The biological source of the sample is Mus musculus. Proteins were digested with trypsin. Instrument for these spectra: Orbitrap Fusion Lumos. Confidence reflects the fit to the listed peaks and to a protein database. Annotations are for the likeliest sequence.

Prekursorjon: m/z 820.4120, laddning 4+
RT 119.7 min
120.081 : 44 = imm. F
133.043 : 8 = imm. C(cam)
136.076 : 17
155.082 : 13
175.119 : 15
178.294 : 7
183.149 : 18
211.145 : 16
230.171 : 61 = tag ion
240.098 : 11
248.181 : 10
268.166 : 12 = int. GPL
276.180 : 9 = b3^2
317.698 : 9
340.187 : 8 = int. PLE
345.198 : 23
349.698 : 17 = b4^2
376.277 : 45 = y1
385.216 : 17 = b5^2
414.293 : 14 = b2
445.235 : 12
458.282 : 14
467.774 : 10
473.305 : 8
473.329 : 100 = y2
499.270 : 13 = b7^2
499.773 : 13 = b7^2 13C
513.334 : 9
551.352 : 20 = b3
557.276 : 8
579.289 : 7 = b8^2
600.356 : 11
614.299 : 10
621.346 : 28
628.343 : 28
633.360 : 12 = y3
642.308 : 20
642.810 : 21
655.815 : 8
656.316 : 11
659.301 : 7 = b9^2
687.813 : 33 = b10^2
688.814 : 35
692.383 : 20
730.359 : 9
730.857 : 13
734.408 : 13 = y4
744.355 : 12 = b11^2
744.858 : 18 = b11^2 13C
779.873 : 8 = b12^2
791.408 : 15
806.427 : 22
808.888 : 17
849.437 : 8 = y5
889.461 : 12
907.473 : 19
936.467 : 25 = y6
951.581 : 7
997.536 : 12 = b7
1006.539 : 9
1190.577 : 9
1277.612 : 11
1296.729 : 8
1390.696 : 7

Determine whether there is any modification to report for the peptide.
Yep: a TMT 6/10/11-plex tag on the N-terminus, oxidation on M4, carbamidomethylation on C8, carbamidomethylation on C9, carbamidomethylation on C23 and a TMT 6/10/11-plex tag on K25.

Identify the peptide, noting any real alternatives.
1. [TMT6plex]-AIHM[Oxidation]ALDC[Carbamidomethyl]C[Carbamidomethyl]GIAGPLEQFISDTC[Carbamidomethyl]PK[TMT6plex] - firm, 99%

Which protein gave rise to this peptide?
CD9 antigen (Cd9, P40240), residues 143 to 167.

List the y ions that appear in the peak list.
y1, y2, y3, y4, y5 and y6.